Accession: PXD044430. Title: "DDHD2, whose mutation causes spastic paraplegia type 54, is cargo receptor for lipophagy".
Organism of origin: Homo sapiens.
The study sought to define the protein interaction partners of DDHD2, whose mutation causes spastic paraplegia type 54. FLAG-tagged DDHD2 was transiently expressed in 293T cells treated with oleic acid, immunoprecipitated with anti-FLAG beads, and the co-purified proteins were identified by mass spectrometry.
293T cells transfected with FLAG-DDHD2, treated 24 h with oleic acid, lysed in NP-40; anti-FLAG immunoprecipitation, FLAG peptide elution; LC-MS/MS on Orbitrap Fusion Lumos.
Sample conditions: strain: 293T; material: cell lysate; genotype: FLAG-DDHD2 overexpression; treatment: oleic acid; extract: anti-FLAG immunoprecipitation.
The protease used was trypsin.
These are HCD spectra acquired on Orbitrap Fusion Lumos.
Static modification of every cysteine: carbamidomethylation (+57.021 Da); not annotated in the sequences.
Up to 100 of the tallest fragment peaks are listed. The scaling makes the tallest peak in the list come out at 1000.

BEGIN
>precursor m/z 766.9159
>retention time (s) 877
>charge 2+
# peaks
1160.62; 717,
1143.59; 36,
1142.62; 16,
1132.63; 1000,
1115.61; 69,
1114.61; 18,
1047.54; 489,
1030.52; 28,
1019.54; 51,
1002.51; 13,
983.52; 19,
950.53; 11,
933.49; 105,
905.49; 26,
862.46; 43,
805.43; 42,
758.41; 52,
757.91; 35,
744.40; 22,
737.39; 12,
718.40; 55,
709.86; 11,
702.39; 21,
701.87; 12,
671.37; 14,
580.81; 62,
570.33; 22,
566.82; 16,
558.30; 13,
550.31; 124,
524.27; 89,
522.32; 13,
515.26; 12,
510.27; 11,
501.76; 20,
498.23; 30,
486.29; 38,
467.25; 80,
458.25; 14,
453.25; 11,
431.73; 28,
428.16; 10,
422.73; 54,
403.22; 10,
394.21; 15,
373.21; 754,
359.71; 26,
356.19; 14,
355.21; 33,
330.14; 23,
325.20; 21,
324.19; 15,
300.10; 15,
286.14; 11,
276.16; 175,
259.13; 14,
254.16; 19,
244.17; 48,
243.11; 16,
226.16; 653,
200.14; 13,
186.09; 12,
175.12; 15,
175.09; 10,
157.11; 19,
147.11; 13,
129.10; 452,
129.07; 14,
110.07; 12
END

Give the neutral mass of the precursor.
1531.817 Da, which is the difference m/z − 1.00728 multiplied by 2.

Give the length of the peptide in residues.
15 residues.

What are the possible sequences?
{"RPAPQPASGANIPKE": "almost certain"}

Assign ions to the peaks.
{"276.16": "y2", "373.21": "y3", "486.29": "y4", "671.37": "y6", "983.52": "y10", "254.16": "b2", "325.20": "b3", "550.31": "b5", "718.40": "b7", "359.71": "b7 2+", "805.43": "b8", "403.22": "b8 2+", "862.46": "b9", "431.73": "b9 2+", "933.49": "b10", "467.25": "b10 2+", "1047.54": "b11", "524.27": "b11 2+", "1160.62": "b12", "580.81": "b12 2+", "259.13": "y2-NH3", "356.19": "y7-NH3 2+", "394.21": "b8-H2O 2+", "422.73": "b9-H2O 2+", "458.25": "b10-H2O 2+", "1030.52": "b11-NH3", "515.26": "b11-H2O 2+", "1142.62": "b12-H2O", "1143.59": "b12-NH3", "522.32": "a5", "905.49": "a10", "1019.54": "a11", "1132.63": "a12", "757.91": "precursor-H2O 2+", "186.09": "internal AN", "226.16": "internal PK", "243.11": "internal GAN", "330.14": "internal SGAN", "498.23": "internal PASGAN", "758.41": "precursor-H2O 2+ isotope"}

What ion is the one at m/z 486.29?
Ion: y4. m/z: 486.29. Corresponds to the last 4 residues (IPKE), charge 1+.

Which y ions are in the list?
y2, y3, y4, y6 and y10.

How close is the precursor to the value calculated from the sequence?
The calculated value is m/z 766.9126, and the resulting error is +4.3 ppm.

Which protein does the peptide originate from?
Triacylglycerol hydrolase DDHD2 (DDHD2, O94830), residues 452 to 466.